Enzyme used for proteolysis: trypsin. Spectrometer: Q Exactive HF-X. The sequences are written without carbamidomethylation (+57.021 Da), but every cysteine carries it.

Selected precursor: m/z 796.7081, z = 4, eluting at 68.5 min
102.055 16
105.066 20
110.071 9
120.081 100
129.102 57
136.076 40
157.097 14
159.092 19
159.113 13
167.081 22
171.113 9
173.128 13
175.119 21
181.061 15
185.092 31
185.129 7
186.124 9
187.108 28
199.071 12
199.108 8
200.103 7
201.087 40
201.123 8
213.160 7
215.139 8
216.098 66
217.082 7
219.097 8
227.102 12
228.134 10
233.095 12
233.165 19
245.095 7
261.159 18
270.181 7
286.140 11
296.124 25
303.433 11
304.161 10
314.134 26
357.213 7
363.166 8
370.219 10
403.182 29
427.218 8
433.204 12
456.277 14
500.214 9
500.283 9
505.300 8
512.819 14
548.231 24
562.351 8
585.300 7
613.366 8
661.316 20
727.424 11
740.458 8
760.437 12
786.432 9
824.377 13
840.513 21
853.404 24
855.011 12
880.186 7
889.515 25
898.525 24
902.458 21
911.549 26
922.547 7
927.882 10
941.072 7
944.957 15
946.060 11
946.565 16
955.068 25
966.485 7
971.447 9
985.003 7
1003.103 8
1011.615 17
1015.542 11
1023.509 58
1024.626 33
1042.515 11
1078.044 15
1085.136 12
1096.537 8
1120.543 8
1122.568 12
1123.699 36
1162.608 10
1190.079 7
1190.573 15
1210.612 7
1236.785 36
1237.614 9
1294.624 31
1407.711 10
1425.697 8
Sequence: VNRPFLIAIVLKDTQSIIFLGKVTNPSEA
P(correct): 99%
Modified residues: none; Elemental formula: C147H243N37O41; Theoretical neutral mass: 3182.8067 Da; Mass error: -1.1 ppm; Explained intensity: 40%; Bond coverage: 16 of 28; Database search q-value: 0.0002; Neutral mass: 3182.803 Da; Order taken from the database: V1-R3, P4-L6, K12-D13, T14-Q15, G21-N25, P26-S27, E28-A29
Peak annotations: 219.097: y2 | 403.182: y4 | 902.458: y9 | 1015.542: y10 | 1162.608: y11 | 370.219: b3 | 727.424: b6 | 840.513: b7 | 911.549: b8 | 456.277: b8^2 | 1024.626: b9 | 512.819: b9^2 | 1123.699: b10 | 562.351: b10^2 | 1236.785: b11 | 740.458: b13^2 | 855.011: b15^2 | 898.525: b16^2 | 955.068: b17^2 | 1011.615: b18^2 | 1085.136: b19^2 | 927.882: b25^3 | 201.087: y2-H2O | 889.515: b16-H2O^2 | 946.060: b17-H2O^2 | 946.565: b17-NH3^2 | 1003.103: b18-NH3^2 | 186.124: a2 | 296.124: internal-PSE-H2O | 314.134: internal-PSE | 102.055: imm E | 120.081: imm F
Probable second peptide in the scan: SVLGDVGITEVFSDR (2+, m/z 797.41): 175.119: y1 | 187.108: b2 | 357.213: b4 | 853.404: y7 | 966.485: y8 | 1023.509: y9 | 1237.614: y11 | 1294.624: y12 | 1407.711: y13